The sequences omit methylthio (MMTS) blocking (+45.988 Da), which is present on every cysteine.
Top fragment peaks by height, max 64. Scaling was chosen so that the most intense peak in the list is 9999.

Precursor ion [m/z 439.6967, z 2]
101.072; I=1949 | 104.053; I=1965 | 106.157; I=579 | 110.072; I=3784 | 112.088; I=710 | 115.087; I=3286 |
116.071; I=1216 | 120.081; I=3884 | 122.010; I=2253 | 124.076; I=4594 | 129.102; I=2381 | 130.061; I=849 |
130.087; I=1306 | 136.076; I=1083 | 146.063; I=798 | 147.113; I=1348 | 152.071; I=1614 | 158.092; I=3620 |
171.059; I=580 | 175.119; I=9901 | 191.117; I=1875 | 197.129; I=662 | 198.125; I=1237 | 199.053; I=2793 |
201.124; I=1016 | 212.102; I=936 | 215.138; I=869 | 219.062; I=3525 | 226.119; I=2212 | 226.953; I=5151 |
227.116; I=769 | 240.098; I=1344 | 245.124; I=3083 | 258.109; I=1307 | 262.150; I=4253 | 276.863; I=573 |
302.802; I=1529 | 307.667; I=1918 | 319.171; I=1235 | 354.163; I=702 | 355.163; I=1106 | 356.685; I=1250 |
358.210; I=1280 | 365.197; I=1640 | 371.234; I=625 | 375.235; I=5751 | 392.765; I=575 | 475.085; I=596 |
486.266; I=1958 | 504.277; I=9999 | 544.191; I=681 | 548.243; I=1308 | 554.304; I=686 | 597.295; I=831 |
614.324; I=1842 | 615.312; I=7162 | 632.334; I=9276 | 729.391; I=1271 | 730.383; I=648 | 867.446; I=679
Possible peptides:
- CPQELSR, 99%
Formula: C34H59N11O12S2
Theoretical neutral mass: 877.3786 Da
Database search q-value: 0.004
Observed mass: 877.379 Da
What each peak is:
175.12 y_1+
262.15 y_2+
375.24 y_3+
504.28 y_4+
632.33 y_5+
729.39 y_6+
365.20 y_6++
158.09 y_1-NH3+
245.12 y_2-NH3+
358.21 y_3-NH3+
486.27 y_4-H2O+
614.32 y_5-H2O+
615.31 y_5-NH3+
307.67 y_5-H2O++
356.69 y_6-NH3++
122.01 a_1+
219.06 a_2+
198.13 int PQ-CO
201.12 int LS
226.12 int PQ
240.10 int QE-H2O
258.11 int QE
355.16 int PQE
101.07 Q immonium
112.09 R-NH3 immonium

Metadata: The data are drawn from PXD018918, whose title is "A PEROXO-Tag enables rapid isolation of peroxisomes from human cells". Sample organism: Homo sapiens. Digestion was done with trypsin. Acquired on Q Exactive HF-X.